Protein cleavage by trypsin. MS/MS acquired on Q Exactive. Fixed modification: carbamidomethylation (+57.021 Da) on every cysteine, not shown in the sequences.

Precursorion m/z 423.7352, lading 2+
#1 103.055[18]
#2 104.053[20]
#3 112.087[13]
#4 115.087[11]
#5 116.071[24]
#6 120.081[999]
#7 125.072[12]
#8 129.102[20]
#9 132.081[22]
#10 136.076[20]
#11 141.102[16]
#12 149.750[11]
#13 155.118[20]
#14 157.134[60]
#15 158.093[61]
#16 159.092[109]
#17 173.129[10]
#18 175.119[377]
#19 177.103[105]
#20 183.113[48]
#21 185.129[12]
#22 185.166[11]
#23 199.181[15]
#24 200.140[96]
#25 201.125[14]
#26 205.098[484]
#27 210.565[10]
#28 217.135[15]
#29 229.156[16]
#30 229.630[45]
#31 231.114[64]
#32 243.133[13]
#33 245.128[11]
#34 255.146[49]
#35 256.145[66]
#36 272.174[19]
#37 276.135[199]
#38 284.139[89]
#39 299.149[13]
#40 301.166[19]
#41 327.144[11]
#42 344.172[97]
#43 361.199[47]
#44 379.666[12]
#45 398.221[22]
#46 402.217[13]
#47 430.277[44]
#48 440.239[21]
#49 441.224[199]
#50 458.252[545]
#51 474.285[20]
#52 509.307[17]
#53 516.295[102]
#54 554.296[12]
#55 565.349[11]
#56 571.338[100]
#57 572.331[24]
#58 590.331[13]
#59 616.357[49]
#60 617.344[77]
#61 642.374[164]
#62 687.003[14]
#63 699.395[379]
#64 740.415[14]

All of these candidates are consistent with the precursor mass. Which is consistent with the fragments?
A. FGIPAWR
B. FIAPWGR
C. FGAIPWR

C: FGAIPWR.

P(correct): 0.99
What each peak is: imm(R-NH3) 112.087 | imm(F) 120.081 | int(AI-CO) 157.134 | y1-NH3 158.093 | imm(W) 159.092 | y1 175.119 | a2 177.103 | int(AI) 185.129 | b2 205.098 | int(PW-CO) 256.145 | b3 276.135 | int(PW) 284.139 | y2-NH3 344.172 | y2 361.199 | y3-H2O 440.239 | y3-NH3 441.224 | y3 458.252 | y4 571.338 | y5 642.374 | y6 699.395